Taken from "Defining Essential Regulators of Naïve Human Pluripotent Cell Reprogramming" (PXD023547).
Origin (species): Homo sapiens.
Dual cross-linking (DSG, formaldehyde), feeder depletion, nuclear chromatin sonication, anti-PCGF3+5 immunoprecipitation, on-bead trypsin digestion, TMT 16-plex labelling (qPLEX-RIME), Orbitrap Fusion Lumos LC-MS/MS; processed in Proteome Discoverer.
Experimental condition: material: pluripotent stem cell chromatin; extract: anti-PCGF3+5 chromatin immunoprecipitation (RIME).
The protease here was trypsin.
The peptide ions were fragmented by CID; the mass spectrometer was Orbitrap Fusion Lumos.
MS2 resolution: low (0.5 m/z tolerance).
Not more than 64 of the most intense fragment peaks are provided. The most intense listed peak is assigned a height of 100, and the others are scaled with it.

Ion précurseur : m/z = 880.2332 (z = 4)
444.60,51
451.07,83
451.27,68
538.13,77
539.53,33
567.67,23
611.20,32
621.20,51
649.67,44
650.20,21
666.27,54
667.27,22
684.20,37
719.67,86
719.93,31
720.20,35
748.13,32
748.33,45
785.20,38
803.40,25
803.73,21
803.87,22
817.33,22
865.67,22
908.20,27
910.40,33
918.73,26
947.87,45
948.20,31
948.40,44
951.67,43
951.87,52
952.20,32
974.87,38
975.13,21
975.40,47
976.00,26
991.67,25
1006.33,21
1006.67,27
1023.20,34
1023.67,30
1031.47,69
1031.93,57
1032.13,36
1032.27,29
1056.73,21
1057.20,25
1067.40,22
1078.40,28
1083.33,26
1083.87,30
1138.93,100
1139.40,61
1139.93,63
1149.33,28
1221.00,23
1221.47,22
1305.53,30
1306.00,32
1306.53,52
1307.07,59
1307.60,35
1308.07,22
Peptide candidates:
- (+304.21)-AVSDASAGDYGSAIETLVTAISLIK(+114.03)QSK(+304.21) | 75%
Peaks accounted for: 451.07 y1, 538.13 y2, 567.67 y6++, 666.27 y3, 667.27 y3 isotope, 748.33 b5, 785.20 b14++, 803.40 y11++, 817.33 b6-H2O, 908.20 y4, 947.87 y24+++ or b17-H2O++, 975.40 y14++, 1006.67 b18++, 1031.47 y15++, 1057.20 b19++, 1067.40 y16++, 1078.40 b9, 1083.33 b20-H2O++, 1138.93 y18++, 1149.33 b21++, 1221.00 y19++, 1221.47 y7, 1305.53 b24++, 1307.07 y21++